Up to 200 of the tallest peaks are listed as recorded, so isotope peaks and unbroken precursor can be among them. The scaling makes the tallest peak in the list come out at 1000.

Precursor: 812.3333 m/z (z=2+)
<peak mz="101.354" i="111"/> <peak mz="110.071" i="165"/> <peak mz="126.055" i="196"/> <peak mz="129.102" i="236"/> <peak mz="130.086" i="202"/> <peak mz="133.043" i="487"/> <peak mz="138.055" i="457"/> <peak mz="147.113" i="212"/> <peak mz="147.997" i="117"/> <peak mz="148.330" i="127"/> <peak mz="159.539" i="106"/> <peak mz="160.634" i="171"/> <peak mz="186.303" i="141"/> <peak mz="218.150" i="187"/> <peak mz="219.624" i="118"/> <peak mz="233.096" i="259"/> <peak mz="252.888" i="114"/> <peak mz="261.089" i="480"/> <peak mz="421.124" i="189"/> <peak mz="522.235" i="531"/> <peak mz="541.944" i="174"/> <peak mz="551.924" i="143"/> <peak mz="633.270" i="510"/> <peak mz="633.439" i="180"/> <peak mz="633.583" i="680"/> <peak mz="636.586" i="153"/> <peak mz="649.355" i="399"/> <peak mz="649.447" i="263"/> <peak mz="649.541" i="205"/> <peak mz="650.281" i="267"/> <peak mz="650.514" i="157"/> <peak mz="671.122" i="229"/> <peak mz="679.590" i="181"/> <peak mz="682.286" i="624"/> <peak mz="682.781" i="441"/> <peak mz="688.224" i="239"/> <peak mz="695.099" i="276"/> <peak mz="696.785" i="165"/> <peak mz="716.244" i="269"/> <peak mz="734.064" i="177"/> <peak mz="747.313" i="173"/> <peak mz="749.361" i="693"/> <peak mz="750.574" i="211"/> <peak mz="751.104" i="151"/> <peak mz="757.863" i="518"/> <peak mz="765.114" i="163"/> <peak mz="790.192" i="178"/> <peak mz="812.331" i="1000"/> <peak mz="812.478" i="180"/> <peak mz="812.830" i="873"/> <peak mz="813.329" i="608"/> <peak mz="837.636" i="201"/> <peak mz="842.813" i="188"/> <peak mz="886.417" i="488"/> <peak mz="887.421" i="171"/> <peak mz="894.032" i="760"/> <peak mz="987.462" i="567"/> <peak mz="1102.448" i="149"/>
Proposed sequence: MEC[+57.0215]SETHVQGSC[+57.0215]AK (0.99)
PTMs: carbamidomethylation on C3 and carbamidomethylation on C12 | Elemental formula: C62H102N20O25S3 | Theoretical neutral mass: 1622.6487 Da | Error: +2.1 ppm | Share of listed intensity explained: 51% | Protein's organism: Homo sapiens | Order taken from the database: M1-E2, S4-E5, G10-C12
Ions assigned: 812.331 [prec^2] | 812.830 [prec^2 isotope] | 749.361 [y7] | 682.286 [y12^2] | 813.329 [prec^2 2nd isotope] | 987.462 [y9] | 522.235 [y5] | 633.270 [y6-17] | 886.417 [y8] | 133.043 [C(cam) immonium] | 261.089 [b2] | 650.281 [y6] | 233.096 [a2] | 129.102 [y1-18] | 147.113 [y1] | 130.086 [y1-17] | 421.124 [b3] | 218.150 [y2] | 887.421 [y8 isotope] | 110.071 [H immonium] | 1102.448 [b9]

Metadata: The material is from Homo sapiens. The sample: material: ejaculated spermatozoa. The peptides result from digestion with trypsin. Acquired with HCD fragmentation.